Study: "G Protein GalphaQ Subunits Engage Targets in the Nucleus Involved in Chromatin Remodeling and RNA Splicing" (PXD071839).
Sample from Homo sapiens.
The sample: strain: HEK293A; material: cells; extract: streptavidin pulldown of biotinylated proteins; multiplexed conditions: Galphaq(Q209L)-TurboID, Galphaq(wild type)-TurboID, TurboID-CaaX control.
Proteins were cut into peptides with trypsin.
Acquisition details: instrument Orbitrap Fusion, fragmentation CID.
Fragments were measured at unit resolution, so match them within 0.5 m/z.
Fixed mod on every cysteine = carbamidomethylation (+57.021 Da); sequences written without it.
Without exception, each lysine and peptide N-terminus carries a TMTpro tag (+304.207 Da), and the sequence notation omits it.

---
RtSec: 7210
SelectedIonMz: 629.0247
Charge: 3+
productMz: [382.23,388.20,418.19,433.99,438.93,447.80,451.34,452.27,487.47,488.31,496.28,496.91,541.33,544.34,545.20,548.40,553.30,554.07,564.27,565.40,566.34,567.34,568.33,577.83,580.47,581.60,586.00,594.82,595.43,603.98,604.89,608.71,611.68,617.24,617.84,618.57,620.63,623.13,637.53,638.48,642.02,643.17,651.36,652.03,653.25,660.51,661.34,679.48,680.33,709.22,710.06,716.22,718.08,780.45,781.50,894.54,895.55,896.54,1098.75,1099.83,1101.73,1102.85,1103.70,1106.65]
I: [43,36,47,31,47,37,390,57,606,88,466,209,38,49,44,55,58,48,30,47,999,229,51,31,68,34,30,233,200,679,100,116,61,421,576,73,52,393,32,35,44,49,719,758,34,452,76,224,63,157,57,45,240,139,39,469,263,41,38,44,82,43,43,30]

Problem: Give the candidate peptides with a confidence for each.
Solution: LGTGFNPNTLDK, firm, 99%

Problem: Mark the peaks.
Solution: 451.34 (y1); 452.27 (y1 M+1); 487.47 (b7-H2O 2+ or y6-H2O 2+); 496.28 (y6 2+ or b7 2+); 566.34 (y2); 567.34 (y2 M+1); 594.82 (b9-H2O 2+); 603.98 (b9 2+); 623.13 (precursor-H2O 3+); 651.36 (b10-H2O 2+); 660.51 (b10 2+); 679.48 (y3); 680.33 (y3 M+1); 718.08 (b11 2+); 780.45 (y4 or b5); 894.54 (y5 or b6)

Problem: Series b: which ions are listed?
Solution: b9, b10 and b11.

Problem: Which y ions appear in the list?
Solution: y1, y2 and y3.

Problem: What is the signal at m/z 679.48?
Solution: The signal at m/z 679.48 corresponds to y3, namely the last 3 residues (LDK), charge 1+.